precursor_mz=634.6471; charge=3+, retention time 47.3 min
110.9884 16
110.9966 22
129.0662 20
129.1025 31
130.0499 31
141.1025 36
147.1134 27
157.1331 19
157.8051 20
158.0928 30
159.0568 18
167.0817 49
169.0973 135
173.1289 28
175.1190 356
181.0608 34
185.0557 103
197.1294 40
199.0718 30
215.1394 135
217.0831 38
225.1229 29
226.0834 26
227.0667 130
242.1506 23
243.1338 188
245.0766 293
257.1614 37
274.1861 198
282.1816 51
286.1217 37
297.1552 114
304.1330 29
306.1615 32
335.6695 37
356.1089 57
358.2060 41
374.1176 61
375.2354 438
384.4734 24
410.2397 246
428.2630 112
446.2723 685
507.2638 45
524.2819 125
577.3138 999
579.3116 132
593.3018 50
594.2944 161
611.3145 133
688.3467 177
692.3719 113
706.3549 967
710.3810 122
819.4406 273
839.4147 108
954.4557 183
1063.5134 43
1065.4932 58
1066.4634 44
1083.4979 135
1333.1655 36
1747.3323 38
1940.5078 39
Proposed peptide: PAIQNSVEDELEMATVR (prob. 99%)
Molecular formula: C79H132N22O30S | Theoretical neutral mass: 1900.9200 Da | Mass error: -0.3 ppm | Bonds covered: 15 of 16 | Protein match: Kv channel-interacting protein 4 (KCNIP4, Q6PIL6) | Species: Homo sapiens | Neutral mass: 1900.919 Da | Stretches of unproven order: P1-A2
Fragment assignments:
577.3138 y5
706.3549 y6
446.2723 y4
375.2354 y3
175.1190 y1
245.0766 int(ED)
819.4406 y7
410.2397 b4
274.1861 y2
243.1338 int(EL)
954.4557 b9
688.3467 y6-H2O
594.2944 b6-NH3
215.1394 int(EL-CO)
1083.4979 b10
169.0973 b2
611.3145 b6
227.0667 int(ED-H2O)
524.2819 b5
710.3810 b7
692.3719 b7-H2O
428.2630 y4-H2O
374.1176 int(EDE)
1065.4932 b10-H2O
356.1089 int(EDE-H2O)
282.1816 b3
593.3018 b6-H2O
1066.4634 b10-NH3
1063.5134 y9
358.2060 y3-NH3
217.0831 int(ED-CO)
286.1217 int(MAT-H2O)
257.1614 y2-NH3
141.1025 a2
158.0928 y1-NH3
304.1330 int(MAT)
225.1229 int(EL-H2O)
242.1506 int(IQ)

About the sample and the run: Taxon: Homo sapiens. Fragmentation method: HCD.